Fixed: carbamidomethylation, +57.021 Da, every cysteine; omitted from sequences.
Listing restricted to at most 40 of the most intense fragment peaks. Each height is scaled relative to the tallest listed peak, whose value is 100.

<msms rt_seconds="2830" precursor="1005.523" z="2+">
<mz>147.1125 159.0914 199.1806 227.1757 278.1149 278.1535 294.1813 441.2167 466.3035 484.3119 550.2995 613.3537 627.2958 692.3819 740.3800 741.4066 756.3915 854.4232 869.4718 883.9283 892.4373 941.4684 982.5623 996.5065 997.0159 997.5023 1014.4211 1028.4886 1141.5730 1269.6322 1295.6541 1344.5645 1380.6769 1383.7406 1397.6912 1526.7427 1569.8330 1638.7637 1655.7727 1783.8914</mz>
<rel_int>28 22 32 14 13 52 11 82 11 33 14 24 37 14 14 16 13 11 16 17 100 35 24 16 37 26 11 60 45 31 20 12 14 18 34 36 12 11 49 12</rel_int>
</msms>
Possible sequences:
* LIKEEQQLSSNLWYMK (confidence 99%)
Mods: none | Monoisotopic mass: 2009.0292 Da | Share of listed intensity explained: 84% | From protein: Ubiquitin carboxyl-terminal hydrolase (PSYICH_LOCUS13794, A0A9P0GJK8) | Residues: 72-87 | Species: Psylliodes chrysocephalus | Stretches of unproven order: none
Annotated peaks: {"y1": 147.1125, "y2": 278.1535, "y3": 441.2167, "y4": 627.2958, "y5": 740.3800, "y6": 854.4232, "y8": 1028.4886, "y9": 1141.5730, "y10": 1269.6322, "y11": 1397.6912, "y12": 1526.7427, "y13": 1655.7727, "y14^2": 892.4373, "b2": 227.1757, "b4": 484.3119, "b5": 613.3537, "b6": 741.4066, "b7": 869.4718, "b8": 982.5623, "b12": 1383.7406, "b12^2": 692.3819, "b13": 1569.8330, "y11-NH3": 1380.6769, "y13-NH3": 1638.7637, "y14-NH3^2": 883.9283, "b4-H2O": 466.3035, "a2": 199.1806, "prec-H2O^2": 996.5065, "prec-NH3^2": 997.0159, "Imm-W": 159.0914}

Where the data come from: The sample was prepared from Psylliodes chrysocephalus. Sample details: material: whole body, adult females (pool of 4). Digested with trypsin. Instrument used: Q Exactive. Fragmentation used: HCD.